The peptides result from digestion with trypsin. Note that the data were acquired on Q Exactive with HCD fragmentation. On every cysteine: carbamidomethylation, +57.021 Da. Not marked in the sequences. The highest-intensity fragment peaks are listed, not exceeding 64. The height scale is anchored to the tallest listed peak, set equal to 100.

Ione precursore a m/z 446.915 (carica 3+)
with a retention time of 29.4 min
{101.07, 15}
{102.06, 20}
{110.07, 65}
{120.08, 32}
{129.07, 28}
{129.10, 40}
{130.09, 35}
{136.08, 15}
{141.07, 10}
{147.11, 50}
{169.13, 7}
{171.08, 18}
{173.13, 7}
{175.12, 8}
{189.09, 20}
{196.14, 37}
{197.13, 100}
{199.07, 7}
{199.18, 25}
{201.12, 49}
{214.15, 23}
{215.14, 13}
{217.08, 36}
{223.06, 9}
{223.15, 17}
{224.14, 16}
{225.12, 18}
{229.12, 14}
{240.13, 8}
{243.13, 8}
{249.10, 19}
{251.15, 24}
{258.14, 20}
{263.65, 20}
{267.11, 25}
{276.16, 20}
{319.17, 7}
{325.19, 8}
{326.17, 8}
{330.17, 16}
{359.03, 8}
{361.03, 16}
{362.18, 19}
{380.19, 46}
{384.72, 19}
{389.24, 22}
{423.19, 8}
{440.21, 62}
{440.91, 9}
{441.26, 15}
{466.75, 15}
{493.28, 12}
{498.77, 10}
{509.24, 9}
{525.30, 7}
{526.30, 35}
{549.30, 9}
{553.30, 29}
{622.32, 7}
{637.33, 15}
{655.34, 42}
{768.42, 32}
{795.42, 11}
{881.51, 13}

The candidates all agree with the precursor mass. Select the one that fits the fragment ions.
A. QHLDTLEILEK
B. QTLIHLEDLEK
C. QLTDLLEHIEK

Best fit: C
The counts of b and y ions that match are 3 for A, 4 for B and 12 for C.

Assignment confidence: 0.99
Assigned peaks:
  101.07 a(1)
  102.06 immonium E
  110.07 immonium H
  129.10 y(1)-18
  130.09 y(1)-17
  147.11 y(1)
  189.09 internal-TD-28
  197.13 internal-LT-18
  199.07 internal-TD-18
  201.12 internal-DL-28
  214.15 a(2)
  215.14 internal-LT
  217.08 internal-TD
  223.15 internal-HI-28
  224.14 b(2)-18
  225.12 b(2)-17
  229.12 internal-DL
  243.13 internal-LE
  249.10 internal-EH-18
  251.15 internal-HI
  258.14 y(2)-18
  263.65 y(4)^2
  267.11 internal-EH
  276.16 y(2)
  319.17 y(5)-18^2
  325.19 b(3)-18
  326.17 b(3)-17
  330.17 internal-LTD
  362.18 internal-LEH-18
  380.19 internal-LEH
  384.72 y(6)^2
  389.24 y(3)
  440.21 b(4)-18
  440.91 parent-18^3
  441.26 y(7)^2
  466.75 b(8)-18^2
  493.28 internal-LLEH
  498.77 y(8)^2
  509.24 internal-EHIE
  526.30 y(4)
  549.30 y(9)^2
  553.30 b(5)-18
  637.33 y(5)-18
  655.34 y(5)
  768.42 y(6)
  795.42 b(7)-18
  881.51 y(7)